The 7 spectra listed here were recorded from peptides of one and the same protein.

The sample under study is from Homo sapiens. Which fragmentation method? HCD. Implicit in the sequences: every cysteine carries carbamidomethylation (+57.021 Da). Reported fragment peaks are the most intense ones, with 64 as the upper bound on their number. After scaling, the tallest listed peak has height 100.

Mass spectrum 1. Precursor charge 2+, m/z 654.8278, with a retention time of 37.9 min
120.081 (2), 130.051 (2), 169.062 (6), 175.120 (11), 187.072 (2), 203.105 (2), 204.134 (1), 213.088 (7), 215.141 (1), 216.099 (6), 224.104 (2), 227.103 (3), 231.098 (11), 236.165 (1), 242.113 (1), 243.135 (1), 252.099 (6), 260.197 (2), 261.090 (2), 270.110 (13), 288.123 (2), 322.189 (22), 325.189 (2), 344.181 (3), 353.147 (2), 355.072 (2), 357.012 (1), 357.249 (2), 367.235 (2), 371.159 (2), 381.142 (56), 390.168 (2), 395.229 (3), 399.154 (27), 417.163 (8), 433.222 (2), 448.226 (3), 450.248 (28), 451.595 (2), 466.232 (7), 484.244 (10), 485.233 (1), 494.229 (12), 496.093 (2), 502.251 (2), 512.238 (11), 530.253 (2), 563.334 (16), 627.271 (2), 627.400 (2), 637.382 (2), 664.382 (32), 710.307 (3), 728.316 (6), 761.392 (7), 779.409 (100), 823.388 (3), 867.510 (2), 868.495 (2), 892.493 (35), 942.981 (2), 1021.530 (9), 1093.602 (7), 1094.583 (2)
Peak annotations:
* 120.081 = immonium F
* 169.062 = b(2)-18
* 175.120 = y(1)
* 187.072 = b(2)
* 203.105 = int(TE-28)
* 213.088 = int(TE-18)
* 215.141 = int(TL)
* 231.098 = int(TE)
* 243.135 = int(EI)
* 270.110 = b(3)-18
* 288.123 = b(3)
* 322.189 = y(2)
* 344.181 = int(TEI)
* 399.154 = b(4)-18
* 417.163 = b(4)
* 433.222 = y(3)-17
* 450.248 = y(3)
* 502.251 = a(5)
* 512.238 = b(5)-18
* 530.253 = b(5)
* 563.334 = y(4)
* 627.271 = b(6)-18
* 664.382 = y(5)
* 728.316 = b(7)-18
* 761.392 = y(6)-18
* 779.409 = y(6)
* 892.493 = y(7)
* 1021.530 = y(8)
Match: EGTEIDTLQFR
Posterior probability: 0.99

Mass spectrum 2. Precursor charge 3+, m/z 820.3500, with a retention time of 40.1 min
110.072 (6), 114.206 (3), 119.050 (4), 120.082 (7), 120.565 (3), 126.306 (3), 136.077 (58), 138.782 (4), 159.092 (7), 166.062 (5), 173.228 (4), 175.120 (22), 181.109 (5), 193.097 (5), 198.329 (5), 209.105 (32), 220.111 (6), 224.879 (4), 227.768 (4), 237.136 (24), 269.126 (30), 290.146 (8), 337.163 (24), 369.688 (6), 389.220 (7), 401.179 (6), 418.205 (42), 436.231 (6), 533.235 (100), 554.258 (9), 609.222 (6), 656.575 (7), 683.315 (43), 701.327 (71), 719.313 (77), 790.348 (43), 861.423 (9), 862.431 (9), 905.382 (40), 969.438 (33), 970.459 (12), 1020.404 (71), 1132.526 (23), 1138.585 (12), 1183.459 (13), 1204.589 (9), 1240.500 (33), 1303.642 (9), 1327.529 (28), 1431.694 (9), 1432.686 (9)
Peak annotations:
* 110.072 = immonium H
* 120.082 = immonium F
* 136.077 = immonium Y
* 159.092 = immonium W
* 175.120 = y(1)
* 237.136 = b(2)
* 269.126 = int(PGN)
* 290.146 = y(2)
* 401.179 = y(3)-17
* 418.205 = y(3)
* 533.235 = y(4)
* 554.258 = b(5)
* 683.315 = b(6)-18
* 701.327 = b(6)
* 719.313 = y(5)
* 790.348 = y(6)
* 905.382 = y(7)
* 969.438 = b(9)
* 1020.404 = y(8)
* 1132.526 = b(10)
* 1183.459 = y(9)
* 1240.500 = y(10)
* 1327.529 = y(11)
Match: VHTTDFPGNYSGYDDAWDQDR
Posterior probability: 0.99

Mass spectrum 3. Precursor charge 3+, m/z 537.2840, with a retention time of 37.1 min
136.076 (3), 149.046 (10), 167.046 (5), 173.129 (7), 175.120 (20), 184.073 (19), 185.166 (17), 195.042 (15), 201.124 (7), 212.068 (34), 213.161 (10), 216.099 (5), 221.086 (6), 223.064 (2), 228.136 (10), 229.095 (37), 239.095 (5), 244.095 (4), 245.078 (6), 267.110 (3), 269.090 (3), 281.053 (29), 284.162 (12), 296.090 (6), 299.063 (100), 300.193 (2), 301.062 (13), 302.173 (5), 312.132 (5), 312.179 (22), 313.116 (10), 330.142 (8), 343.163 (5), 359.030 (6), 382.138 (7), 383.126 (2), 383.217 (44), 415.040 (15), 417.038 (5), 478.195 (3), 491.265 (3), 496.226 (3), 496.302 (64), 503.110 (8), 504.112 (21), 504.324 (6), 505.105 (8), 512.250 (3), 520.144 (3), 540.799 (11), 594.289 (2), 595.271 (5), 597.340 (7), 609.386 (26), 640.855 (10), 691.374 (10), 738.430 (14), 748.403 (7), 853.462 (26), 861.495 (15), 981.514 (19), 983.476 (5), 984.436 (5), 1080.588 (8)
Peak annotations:
* 173.129 = int(SI-28)
* 175.120 = y(1)
* 185.166 = int(IV-28)
* 201.124 = int(SI)
* 212.068 = b(2)-17
* 213.161 = int(IV)
* 216.099 = int(NT)
* 228.136 = int(VQ)
* 229.095 = b(2)
* 244.095 = int(QD)
* 245.078 = int(DE)
* 284.162 = int(TSI-18)
* 300.193 = int(SIV)
* 302.173 = int(TSI)
* 312.132 = b(3)-18
* 312.179 = y(2)
* 313.116 = b(3)-17
* 330.142 = b(3)
* 343.163 = int(VQD)
* 383.217 = y(3)
* 491.265 = y(8)^2+
* 496.302 = y(4)
* 512.250 = b(5)-18
* 540.799 = y(9)^2+
* 597.340 = y(10)^2+
* 609.386 = y(5)
* 640.855 = y(11)^2+
* 691.374 = y(12)^2+
* 738.430 = y(6)
* 748.403 = y(13)^2+
* 853.462 = y(7)
* 981.514 = y(8)
* 984.436 = b(9)-17
* 1080.588 = y(9)
Match: NNTSIVQDEILAHR
Posterior probability: 0.99

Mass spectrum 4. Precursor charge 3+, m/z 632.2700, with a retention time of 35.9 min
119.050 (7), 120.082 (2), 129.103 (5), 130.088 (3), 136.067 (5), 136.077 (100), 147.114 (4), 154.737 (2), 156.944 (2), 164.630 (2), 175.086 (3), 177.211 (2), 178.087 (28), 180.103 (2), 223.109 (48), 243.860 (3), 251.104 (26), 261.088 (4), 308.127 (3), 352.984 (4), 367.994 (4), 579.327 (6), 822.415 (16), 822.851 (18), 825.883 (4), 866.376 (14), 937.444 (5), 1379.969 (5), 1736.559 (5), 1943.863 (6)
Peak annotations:
* 120.082 = immonium F
* 129.103 = y(1)-18
* 130.088 = y(1)-17
* 136.077 = immonium Y
* 147.114 = y(1)
* 223.109 = a(2)
* 251.104 = b(2)
* 308.127 = b(3)
* 579.327 = y(4)
* 822.415 = y(6)
* 822.851 = y(13)^2+
* 866.376 = y(14)^2+
* 937.444 = y(7)
Match: YSGYDDAWDQDRFEK
Posterior probability: 0.99

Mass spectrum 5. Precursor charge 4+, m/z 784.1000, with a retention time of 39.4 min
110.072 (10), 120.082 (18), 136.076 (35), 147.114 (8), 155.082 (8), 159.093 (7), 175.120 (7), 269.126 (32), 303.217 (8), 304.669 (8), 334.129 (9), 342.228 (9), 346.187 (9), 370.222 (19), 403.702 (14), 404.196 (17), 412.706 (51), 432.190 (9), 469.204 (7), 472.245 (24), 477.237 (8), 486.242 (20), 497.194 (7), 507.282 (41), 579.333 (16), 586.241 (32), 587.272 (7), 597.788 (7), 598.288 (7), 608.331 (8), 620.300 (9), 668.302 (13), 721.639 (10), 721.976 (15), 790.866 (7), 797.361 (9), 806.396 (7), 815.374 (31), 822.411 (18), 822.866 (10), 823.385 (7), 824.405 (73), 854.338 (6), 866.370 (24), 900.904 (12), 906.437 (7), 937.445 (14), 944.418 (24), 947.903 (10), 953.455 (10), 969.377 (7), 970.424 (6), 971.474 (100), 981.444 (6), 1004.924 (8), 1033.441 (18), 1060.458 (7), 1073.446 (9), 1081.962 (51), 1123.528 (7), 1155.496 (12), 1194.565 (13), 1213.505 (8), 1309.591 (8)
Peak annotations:
* 110.072 = immonium H
* 120.082 = immonium F
* 136.076 = immonium Y
* 147.114 = y(1)
* 155.082 = int(PG)
* 159.093 = immonium W
* 269.126 = int(PGN)
* 304.669 = b(5)^2+
* 342.228 = a(3)
* 346.187 = b(6)-18^2+
* 370.222 = b(3)
* 403.702 = b(7)-18^2+
* 404.196 = b(7)-17^2+
* 412.706 = b(7)^2+
* 432.190 = int(PGNY)
* 477.237 = b(8)-18^2+
* 486.242 = b(8)^2+
* 507.282 = b(4)
* 579.333 = y(4)
* 597.788 = y(9)^2+
* 598.288 = y(9)^2+ isotope
* 608.331 = b(5)
* 620.300 = b(11)^2+
* 721.639 = y(18)^3+
* 721.976 = y(18)^3+ isotope
* 806.396 = b(7)-18
* 822.411 = y(6)
* 824.405 = b(7)
* 866.370 = y(14)^2+
* 937.445 = y(7)
* 947.903 = y(15)^2+
* 953.455 = b(8)-18
* 970.424 = b(17)^2+
* 971.474 = b(8)
* 1004.924 = y(16)^2+
* 1033.441 = y(17)^2+
* 1073.446 = y(18)-17^2+
* 1081.962 = y(18)^2+
* 1123.528 = y(8)
* 1155.496 = y(19)^2+
* 1194.565 = y(9)
* 1309.591 = y(10)
Match: RNVHTTDFPGNYSGYDDAWDQDRFEK
Posterior probability: 0.99

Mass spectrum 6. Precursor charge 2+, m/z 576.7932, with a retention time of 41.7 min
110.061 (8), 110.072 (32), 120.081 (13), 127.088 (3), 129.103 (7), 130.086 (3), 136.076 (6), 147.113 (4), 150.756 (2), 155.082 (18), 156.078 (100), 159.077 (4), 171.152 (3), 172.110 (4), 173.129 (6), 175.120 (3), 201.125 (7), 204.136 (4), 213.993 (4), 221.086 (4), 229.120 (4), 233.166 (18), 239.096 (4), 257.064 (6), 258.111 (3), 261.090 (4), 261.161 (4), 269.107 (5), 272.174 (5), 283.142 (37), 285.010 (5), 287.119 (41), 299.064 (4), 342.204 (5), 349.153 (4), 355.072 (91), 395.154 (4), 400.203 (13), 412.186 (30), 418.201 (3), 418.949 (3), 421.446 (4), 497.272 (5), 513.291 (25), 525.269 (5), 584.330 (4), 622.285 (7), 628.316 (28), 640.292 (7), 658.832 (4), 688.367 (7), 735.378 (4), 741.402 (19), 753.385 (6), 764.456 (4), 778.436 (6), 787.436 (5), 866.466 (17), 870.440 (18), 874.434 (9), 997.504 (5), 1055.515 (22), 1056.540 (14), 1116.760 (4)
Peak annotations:
* 110.072 = immonium H
* 127.088 = a(2)
* 155.082 = b(2)
* 156.078 = y(1)
* 201.125 = int(ID-28)
* 229.120 = int(ID)
* 258.111 = int(QE)
* 269.107 = y(2)-18
* 283.142 = b(3)
* 287.119 = y(2)
* 342.204 = int(IDL)
* 395.154 = b(4)-17
* 400.203 = y(3)
* 412.186 = b(4)
* 497.272 = a(5)
* 513.291 = y(4)
* 525.269 = b(5)
* 622.285 = b(6)-18
* 628.316 = y(5)
* 640.292 = b(6)
* 735.378 = b(7)-18
* 741.402 = y(6)
* 753.385 = b(7)
* 866.466 = b(8)
* 870.440 = y(7)
* 997.504 = b(9)
* 1055.515 = y(9)
Match: PGQEIDLLMH
Posterior probability: 0.99

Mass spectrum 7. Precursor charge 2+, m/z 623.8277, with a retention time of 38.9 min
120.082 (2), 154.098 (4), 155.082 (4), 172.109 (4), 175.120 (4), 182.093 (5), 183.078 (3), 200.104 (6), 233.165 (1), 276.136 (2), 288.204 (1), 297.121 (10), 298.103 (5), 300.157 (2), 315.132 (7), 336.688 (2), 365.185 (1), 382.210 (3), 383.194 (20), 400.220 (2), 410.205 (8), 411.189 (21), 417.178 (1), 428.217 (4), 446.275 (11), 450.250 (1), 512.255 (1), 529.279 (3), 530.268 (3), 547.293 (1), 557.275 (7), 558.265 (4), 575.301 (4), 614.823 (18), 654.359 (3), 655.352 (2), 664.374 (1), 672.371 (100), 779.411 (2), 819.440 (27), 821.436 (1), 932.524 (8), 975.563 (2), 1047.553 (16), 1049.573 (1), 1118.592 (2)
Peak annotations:
* 120.082 = immonium F
* 172.109 = a(2)
* 175.120 = y(1)
* 182.093 = b(2)-18
* 183.078 = b(2)-17
* 200.104 = b(2)
* 288.204 = y(2)
* 297.121 = b(3)-18
* 298.103 = b(3)-17
* 300.157 = int(ADL)
* 315.132 = b(3)
* 336.688 = y(6)^2+
* 400.220 = a(4)
* 410.205 = b(4)-18
* 411.189 = b(4)-17
* 428.217 = b(4)
* 446.275 = y(4)
* 557.275 = b(5)-18
* 614.823 = precursor-18^2+
* 654.359 = y(6)-18
* 672.371 = y(6)
* 819.440 = y(7)
* 932.524 = y(8)
* 1047.553 = y(9)
* 1118.592 = y(10)
Match: QADLFPEGTIR
Posterior probability: 0.99

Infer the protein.
DNA-directed RNA polymerases I and III subunit RPAC1 (POLR1C, O15160).

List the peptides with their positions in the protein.
RNVHTTDFPGNYSGYDDAWDQDRFEK (22-47), VHTTDFPGNYSGYDDAWDQDR (24-44), YSGYDDAWDQDRFEK (33-47), NNTSIVQDEILAHR (96-109), EGTEIDTLQFR (131-141), QADLFPEGTIR (181-191), PGQEIDLLMH (204-213).

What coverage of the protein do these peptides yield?
21% coverage, from 72 of 346 residues.